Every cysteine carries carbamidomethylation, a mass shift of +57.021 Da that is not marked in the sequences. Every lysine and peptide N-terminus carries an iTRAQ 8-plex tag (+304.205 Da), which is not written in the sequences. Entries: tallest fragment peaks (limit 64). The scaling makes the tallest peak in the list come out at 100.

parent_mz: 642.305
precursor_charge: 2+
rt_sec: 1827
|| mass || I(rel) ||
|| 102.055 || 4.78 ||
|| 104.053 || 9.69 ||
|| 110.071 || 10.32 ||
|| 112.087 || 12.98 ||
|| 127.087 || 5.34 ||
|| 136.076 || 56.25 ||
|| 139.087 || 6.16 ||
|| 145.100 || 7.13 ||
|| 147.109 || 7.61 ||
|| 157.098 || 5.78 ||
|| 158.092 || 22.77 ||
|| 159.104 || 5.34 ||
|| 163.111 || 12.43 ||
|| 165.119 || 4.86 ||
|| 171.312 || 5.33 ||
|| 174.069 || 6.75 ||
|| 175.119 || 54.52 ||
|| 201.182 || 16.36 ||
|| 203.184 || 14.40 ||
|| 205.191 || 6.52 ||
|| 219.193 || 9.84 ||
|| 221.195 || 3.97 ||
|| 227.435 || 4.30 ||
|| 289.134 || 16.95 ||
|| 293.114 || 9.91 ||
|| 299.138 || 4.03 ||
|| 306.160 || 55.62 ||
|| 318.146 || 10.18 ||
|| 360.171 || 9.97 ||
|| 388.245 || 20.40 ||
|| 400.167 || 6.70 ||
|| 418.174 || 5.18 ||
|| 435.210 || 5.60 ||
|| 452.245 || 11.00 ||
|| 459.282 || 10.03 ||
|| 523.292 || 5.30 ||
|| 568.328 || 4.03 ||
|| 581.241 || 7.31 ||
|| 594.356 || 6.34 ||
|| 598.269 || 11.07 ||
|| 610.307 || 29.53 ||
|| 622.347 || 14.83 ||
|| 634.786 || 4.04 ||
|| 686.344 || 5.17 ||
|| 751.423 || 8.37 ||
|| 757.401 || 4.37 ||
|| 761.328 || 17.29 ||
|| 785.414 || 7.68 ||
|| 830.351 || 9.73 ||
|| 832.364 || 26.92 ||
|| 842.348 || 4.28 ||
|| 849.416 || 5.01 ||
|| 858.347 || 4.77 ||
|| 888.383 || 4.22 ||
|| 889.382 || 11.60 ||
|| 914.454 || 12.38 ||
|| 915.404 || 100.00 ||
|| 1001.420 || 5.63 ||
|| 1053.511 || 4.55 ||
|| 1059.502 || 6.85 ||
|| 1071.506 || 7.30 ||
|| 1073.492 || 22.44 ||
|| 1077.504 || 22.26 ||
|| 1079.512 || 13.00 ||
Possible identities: {"M[Oxidation]AYYEMR": "99%"}
Modifications: oxidation on M1 | Monoisotopic mass: 1282.5993 Da | Matched intensity: 47% | Cleavages seen: 6 of 6
Interpreted peaks: immonium E (102.055) | immonium M (104.053) | immonium R-NH3 (112.087) | immonium Y (136.076) | y1-NH3 (158.092) | y1 (175.119) | y2-NH3 (289.134) | y2 (306.160) | y3-NH3 (418.174) | y3 (435.210) | b1 (452.245) | b2 (523.292) | y4-NH3 (581.241) | y4 (598.269) | p-CH4SO^2 (610.307) | b3-CH4SO (622.347) | b3 (686.344) | y5 (761.328) | b4-CH4SO (785.414) | y6 (832.364) | b4 (849.416) | b5-CH4SO (914.454)

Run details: The analysed material came from Capra hircus. Cleaved with trypsin. The experiment used Q Exactive HF as its mass spectrometer.